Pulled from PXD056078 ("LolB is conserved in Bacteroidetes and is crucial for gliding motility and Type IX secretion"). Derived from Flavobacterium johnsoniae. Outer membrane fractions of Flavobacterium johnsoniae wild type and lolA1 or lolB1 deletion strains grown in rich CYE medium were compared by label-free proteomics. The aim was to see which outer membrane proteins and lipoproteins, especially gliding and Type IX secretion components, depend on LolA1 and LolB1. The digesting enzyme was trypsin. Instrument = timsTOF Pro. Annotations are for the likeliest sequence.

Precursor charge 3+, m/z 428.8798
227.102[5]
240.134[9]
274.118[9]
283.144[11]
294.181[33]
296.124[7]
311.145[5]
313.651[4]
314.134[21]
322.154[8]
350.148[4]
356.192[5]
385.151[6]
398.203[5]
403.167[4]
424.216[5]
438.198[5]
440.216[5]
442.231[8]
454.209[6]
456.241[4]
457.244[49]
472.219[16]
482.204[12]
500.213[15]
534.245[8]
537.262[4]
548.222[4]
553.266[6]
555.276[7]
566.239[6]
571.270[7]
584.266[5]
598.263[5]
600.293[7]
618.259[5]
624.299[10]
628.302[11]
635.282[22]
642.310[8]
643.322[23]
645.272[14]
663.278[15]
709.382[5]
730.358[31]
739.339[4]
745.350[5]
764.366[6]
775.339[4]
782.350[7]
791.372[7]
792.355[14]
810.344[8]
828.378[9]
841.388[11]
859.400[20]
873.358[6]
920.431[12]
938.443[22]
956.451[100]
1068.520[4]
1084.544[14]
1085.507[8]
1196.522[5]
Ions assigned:
956.451: y7
457.244: y3
294.181: y2
730.358: y5
643.322: y4
938.443: y7-18
314.134: int PES
859.400: y6
663.278: int PESWY
500.213: int PESW
1084.544: y8
841.388: y6-18
624.299: b6-18
274.118: int SW
810.344: int PESWYF
322.154: int WY-28
642.310: b6
442.231: int KPES
296.124: int PES-18
555.276: b5
227.102: int PE
440.216: y3-17
350.148: int WY
537.262: b5-18
313.651: y4-17^2
Putative peptide: AEKPESWYFK
Reliability: confident
Other possibilities: none in contention
Mods: none; Calculated monoisotopic mass: 1283.6186 Da; Share of listed intensity explained: 60%; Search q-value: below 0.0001; From protein: Outer membrane protein beta-barrel domain-containing protein (SAMN05444388_101634, A0A1M5GZS7); Position in protein: 24-33